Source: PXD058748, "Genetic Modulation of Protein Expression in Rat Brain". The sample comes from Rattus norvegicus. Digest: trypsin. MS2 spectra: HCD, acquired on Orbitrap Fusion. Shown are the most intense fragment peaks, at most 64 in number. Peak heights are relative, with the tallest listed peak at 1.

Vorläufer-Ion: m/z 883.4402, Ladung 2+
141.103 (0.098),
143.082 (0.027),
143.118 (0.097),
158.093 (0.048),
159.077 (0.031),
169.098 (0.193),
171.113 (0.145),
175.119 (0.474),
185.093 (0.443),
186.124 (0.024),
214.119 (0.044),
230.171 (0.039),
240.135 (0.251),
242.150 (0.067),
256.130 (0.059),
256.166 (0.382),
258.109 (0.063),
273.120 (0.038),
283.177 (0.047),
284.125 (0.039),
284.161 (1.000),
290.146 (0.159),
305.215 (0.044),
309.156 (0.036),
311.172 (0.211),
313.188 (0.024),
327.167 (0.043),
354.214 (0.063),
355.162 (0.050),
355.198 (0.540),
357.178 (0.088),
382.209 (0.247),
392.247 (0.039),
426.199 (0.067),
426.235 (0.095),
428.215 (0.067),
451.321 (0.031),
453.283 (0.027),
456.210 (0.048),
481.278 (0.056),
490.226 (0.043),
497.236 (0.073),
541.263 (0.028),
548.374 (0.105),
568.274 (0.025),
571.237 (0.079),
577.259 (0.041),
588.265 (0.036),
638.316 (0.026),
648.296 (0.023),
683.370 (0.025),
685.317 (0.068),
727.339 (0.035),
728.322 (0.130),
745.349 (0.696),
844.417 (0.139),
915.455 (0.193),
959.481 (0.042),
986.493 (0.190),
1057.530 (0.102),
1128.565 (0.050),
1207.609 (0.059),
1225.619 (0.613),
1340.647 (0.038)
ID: (+42.01)-AAVAADPAAAAVPASAEDR (confidence 99%)
Modifications: acetylation on the N-terminus
Molecular formula: C74H120N22O28
Matched intensity: 90%
Bonds covered: 16 of 18
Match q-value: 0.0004
From protein: Ubiquitin carboxyl-terminal hydrolase 11 (Usp11, Q5D006)
Residues: 2-20
Measured neutral mass: 1764.866 Da
Marked peaks: {"b3": 284.161, "y7": 745.349, "y13": 1225.619, "b4": 355.198, "y1": 175.119, "b2": 185.093, "a3": 256.166, "internal PAA": 240.135, "internal PAAAA": 382.209, "internal PAAA": 311.172, "y9": 915.455, "internal PA": 169.098, "y10": 986.493, "y2": 290.146, "internal AV": 171.113, "y8": 844.417, "y7-NH3": 728.322, "y11": 1057.530, "internal PA-CO": 141.103, "internal AV-CO": 143.118, "b5": 426.235, "internal VAAD": 357.178, "internal PASAED": 571.237, "internal AVA": 242.150, "internal AAD": 258.109, "y13-H2O": 1207.609, "internal PAS": 256.130, "internal PAAAAV": 481.278, "internal AADP": 355.162, "y12": 1128.565, "y1-NH3": 158.093, "internal PASAE": 456.210, "internal AAA": 214.119, "internal PASA": 327.167, "y4": 490.226, "y5": 577.259, "internal ADP": 284.125, "y2-NH3": 273.120, "y14": 1340.647, "y7-H2O": 727.339, "internal AS": 159.077, "b6": 541.263, "internal AA": 143.082, "b7": 638.316, "internal AVAA": 313.188, "y6": 648.296}